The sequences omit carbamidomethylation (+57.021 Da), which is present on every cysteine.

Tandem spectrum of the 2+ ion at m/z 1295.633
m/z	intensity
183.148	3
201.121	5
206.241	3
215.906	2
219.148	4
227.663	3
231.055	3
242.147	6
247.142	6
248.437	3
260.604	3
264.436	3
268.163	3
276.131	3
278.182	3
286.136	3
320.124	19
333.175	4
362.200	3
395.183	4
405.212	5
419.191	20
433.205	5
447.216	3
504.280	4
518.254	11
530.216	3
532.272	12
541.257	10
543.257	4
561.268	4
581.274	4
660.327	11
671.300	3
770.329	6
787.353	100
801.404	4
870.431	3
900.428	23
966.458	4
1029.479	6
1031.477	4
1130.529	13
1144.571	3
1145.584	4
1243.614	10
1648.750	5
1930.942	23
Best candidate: VFGDIQPSVEQFLTELPGDANGEK (99%)
Modified residues: none | Monoisotopic mass: 2589.2599 Da | Share of listed intensity explained: 78% | Cleavages seen: 12 of 23 | From protein: Peptidase M16C associated domain-containing protein (PHATRDRAFT_232, B7FSD7) | Residues whose order the peaks leave open: V1-F2, G3-D4, P7-F12, P17-D19, G22-K24
Interpreted peaks:
183.148	3	n/a
201.121	5	n/a
206.241	3	n/a
215.906	2	n/a
219.148	4	a2
227.663	3	n/a
231.055	3	n/a
242.147	6	IQ internal
247.142	6	b2
248.437	3	n/a
260.604	3	n/a
264.436	3	n/a
268.163	3	LPG internal
276.131	3	QF internal
278.182	3	n/a
286.136	3	GDI internal
320.124	19	FGD internal
333.175	4	y3
362.200	3	n/a
395.183	4	n/a
405.212	5	n/a
419.191	20	b4
433.205	5	FGDI internal
447.216	3	y4
504.280	4	a5
518.254	11	y5
530.216	3	n/a
532.272	12	b5
541.257	10	PSVEQ internal
543.257	4	n/a
561.268	4	n/a
581.274	4	n/a
660.327	11	b6
671.300	3	n/a
770.329	6	y8-NH3
787.353	100	y8
801.404	4	n/a
870.431	3	n/a
900.428	23	y9
966.458	4	n/a
1029.479	6	y10
1031.477	4	n/a
1130.529	13	y11
1144.571	3	n/a
1145.584	4	n/a
1243.614	10	y12
1648.750	5	n/a
1930.942	23	y18

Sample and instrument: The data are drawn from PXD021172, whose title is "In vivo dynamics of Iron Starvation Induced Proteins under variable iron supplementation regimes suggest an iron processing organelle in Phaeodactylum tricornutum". Sampled organism(s): Phaeodactylum tricornutum. Protein digestion was performed with trypsin. MS/MS acquired on Q Exactive Plus.